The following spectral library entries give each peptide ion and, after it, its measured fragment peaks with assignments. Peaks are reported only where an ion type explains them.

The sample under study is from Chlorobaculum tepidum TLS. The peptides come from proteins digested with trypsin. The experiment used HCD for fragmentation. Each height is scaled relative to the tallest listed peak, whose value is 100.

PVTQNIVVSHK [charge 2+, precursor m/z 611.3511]
197.128(60) <b2>
266.161(14) <y2-H2O>
280.166(16) <b3-H2O>
284.172(19) <y2>
298.177(18) <b3>
327.203(12) <int NIV>
371.204(40) <y3>
426.232(12) <b4>
457.241(18) <int TQNI>
470.272(21) <y4>
569.340(24) <y5>
653.359(18) <b6>
682.426(15) <y6>
796.464(27) <y7>
924.523(18) <y8>
1007.560(13) <y9-H2O>
1025.574(100) <y9>
1124.634(17) <y10>
How sure: almost certain

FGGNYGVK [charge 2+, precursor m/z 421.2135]
205.097(17) <b2>
221.092(4) <int YG>
228.171(4) <y2-H2O>
229.093(13) <int GGN>
246.181(11) <y2>
250.119(3) <int NY-CO>
278.114(5) <int NY>
303.203(28) <y3>
335.135(6) <int GNY>
359.135(4) <b4-NH3>
376.162(2) <b4>
392.157(10) <int GGNY>
466.266(19) <y4>
563.282(3) <y5-NH3>
580.309(5) <y5>
637.330(25) <y6>
677.327(4) <y7-NH3>
694.352(100) <y7>
How sure: almost certain

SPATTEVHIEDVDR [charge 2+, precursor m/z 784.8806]
185.091(43) <b2>
238.119(15) <b3-H2O>
256.129(35) <b3>
339.167(12) <b4-H2O>
389.214(36) <y3>
440.214(14) <b5-H2O>
504.240(26) <y4>
633.282(26) <y5>
732.356(13) <y13-H2O 2+>
746.366(34) <y6>
883.423(100) <y7>
982.491(74) <y8>
1111.535(44) <y9>
1212.580(43) <y10>
1313.632(29) <y11>
1384.663(30) <y12>
How sure: almost certain

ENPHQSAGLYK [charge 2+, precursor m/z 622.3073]
207.124(21) <int PH-CO>
226.082(24) <b2-H2O>
235.119(39) <int PH>
244.092(24) <b2>
310.177(55) <y2>
452.238(39) <y8 2+>
500.763(100) <y9 2+>
613.302(60) <precursor-H2O 2+>
638.350(42) <y6>
766.408(54) <y7>
903.467(33) <y8>
916.422(24) <b9-H2O>
934.434(18) <b9>
1000.519(41) <y9>
How sure: almost certain